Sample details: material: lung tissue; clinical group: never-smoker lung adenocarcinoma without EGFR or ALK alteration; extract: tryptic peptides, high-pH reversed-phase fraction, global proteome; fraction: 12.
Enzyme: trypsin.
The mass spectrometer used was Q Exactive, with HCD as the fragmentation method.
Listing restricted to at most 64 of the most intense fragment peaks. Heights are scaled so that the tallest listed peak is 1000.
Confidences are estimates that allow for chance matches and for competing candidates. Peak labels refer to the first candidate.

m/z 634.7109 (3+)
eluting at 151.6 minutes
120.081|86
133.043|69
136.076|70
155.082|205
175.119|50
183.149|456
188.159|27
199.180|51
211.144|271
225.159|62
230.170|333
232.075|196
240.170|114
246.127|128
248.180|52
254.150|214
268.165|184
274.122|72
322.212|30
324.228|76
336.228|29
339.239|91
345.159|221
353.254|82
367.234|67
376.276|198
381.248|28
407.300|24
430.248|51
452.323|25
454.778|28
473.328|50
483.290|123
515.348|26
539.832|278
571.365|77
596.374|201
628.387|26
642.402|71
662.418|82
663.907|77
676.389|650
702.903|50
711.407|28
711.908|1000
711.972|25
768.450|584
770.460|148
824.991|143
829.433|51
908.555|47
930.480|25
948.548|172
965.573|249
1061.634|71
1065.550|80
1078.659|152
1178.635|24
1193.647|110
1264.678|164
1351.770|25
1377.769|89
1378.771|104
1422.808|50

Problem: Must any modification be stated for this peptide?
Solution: Yes, specifically carbamidomethylation on C7 and a TMT 6/10/11-plex tag on K15.

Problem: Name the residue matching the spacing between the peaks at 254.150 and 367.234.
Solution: The observed gap, 113.084, agrees with the residue mass of leucine or isoleucine (L/I), 113.084.

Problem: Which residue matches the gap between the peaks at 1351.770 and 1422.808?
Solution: The two peaks differ by 71.038; this matches alanine (A), residue mass 71.037.

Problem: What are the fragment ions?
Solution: 376.276 (y_1 +K[+229.1629]), 908.555 (y_5), 454.778 (y_5^2+), 965.573 (y_6 +G), 483.290 (y_6^2+), 1078.659 (y_7 +I), 539.832 (y_7^2+), 596.374 (y_8^2+ +I), 1351.770 (y_9 +C[+57.0215]), 676.389 (y_9^2+), 1422.808 (y_10 +A), 711.908 (y_10^2+), 768.450 (y_11^2+ +L), 824.991 (y_12^2+ +L), 254.150 (b_3 +VGP), 367.234 (b_4 +L), 515.348 (y_2-NH3), 662.418 (y_3-NH3), 948.548 (y_6-NH3), 1061.634 (y_7-NH3), 702.903 (y_10-H2O^2+), 339.239 (a_4), 155.082 (internal GP), 183.149 (internal PL-CO), 211.144 (internal PL), 232.075 (internal AC[+57.0215]), 246.127 (internal C[+57.0215]I-CO), 268.165 (internal GPL), 274.122 (internal C[+57.0215]I), 324.228 (internal PLL), 345.159 (internal LAC[+57.0215]), 381.248 (internal GPLL), 120.081 (imm. F), 133.043 (imm. C(cam)), 230.170 (cleaved tag)

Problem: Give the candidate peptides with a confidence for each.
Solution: VGPLLAC[+57.0215]IIGTQFRK[+229.1629]
Confidence in the match: 99%